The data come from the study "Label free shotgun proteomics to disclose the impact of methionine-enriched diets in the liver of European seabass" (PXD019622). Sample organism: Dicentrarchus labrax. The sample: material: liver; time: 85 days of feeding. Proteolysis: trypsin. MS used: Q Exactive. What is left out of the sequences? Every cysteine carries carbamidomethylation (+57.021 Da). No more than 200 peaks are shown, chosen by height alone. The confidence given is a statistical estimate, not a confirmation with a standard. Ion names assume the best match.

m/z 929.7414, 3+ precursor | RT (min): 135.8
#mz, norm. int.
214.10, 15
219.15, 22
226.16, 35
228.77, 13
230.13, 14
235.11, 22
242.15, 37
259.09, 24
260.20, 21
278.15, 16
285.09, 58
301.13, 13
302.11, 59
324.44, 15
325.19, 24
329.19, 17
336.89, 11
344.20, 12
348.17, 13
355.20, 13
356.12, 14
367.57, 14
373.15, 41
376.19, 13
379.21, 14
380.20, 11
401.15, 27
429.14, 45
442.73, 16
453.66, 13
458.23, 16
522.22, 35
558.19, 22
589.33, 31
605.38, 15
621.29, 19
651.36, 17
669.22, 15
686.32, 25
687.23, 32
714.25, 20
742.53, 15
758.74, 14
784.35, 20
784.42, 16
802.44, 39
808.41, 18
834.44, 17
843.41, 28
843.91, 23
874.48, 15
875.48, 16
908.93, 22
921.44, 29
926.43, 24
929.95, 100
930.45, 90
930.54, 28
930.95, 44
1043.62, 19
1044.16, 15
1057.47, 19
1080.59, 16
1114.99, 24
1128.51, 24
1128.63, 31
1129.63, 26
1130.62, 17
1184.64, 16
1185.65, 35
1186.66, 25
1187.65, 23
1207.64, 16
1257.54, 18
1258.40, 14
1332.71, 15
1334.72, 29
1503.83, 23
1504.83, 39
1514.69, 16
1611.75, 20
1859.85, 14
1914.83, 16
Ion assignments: b2 at 302.11, b3 at 373.15, y4 at 522.22, int. GDMP at 401.15, int. PKEEAM at 686.32, y8 at 926.43, y10 at 1128.51, y20++ at 1114.99, y6 at 784.35, y14 at 1611.75, y5 at 621.29, y9 at 1057.47, y11 at 1257.54, y2 at 278.15, y17 at 1914.83, y13 at 1514.69, int. PKE at 355.20
Best candidate: WDAWNSLGDMPKEEAMAAYVDEMK (prob. 0.99)
Chemical formula: C122H179N29O40S3
Bonds covered: 14 of 23